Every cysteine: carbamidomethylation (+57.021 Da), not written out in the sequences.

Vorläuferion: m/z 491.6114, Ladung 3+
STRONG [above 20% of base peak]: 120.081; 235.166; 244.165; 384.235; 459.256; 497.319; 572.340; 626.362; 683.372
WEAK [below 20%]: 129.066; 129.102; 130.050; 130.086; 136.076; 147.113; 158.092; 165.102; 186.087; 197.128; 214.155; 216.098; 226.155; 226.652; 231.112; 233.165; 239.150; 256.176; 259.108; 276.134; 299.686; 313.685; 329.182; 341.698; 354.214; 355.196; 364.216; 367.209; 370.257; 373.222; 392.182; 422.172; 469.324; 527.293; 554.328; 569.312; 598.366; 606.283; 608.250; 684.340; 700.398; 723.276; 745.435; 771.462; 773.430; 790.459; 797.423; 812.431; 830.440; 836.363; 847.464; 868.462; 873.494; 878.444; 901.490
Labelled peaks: 120.081 = b2-NH3^2+, 129.102 = y1-H2O, 130.086 = y1-NH3, 147.113 = y1, 216.098 = internal SQ, 226.155 = y2-H2O, 239.150 = b2-NH3, 244.165 = y2, 256.176 = b2, 276.134 = internal FQ, 313.685 = b5^2+, 329.182 = internal QLS, 341.698 = y6-H2O^2+, 354.214 = y3-H2O, 355.196 = y3-NH3, 367.209 = b3-NH3, 384.235 = b3, 459.256 = y4, 469.324 = a4, 497.319 = b4, 527.293 = internal RQIE, 554.328 = y5-H2O, 572.340 = y5, 598.366 = a5, 626.362 = b5, 683.372 = y6-NH3, 700.398 = y6, 745.435 = a6, 773.430 = b6, 830.440 = y7-NH3, 847.464 = y7, 873.494 = a7, 901.490 = b7
Peptide call: VRQIEFQLSQPK
Confidence: 99%
Modifications: none; Elemental formula: C66H109N19O19; Intensity explained: 75%; Backbone bonds with an ion: 9 of 11; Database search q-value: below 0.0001; Precursor neutral mass: 1471.812 Da; Residues the ladder does not order: V1-R2, S9-Q10

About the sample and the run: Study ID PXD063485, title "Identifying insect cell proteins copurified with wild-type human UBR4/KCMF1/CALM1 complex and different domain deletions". The specimen is from Trichoplusia ni. Recorded for this sample: strain: High Five cells; material: purified recombinant human UBR4/KCMF1/CALM1 complex with copurified insect proteins; extract: HisTrap affinity and size-exclusion purification. The proteins had been digested by trypsin. The measurements used Orbitrap Exploris 480 as the mass spectrometer and HCD for fragmentation.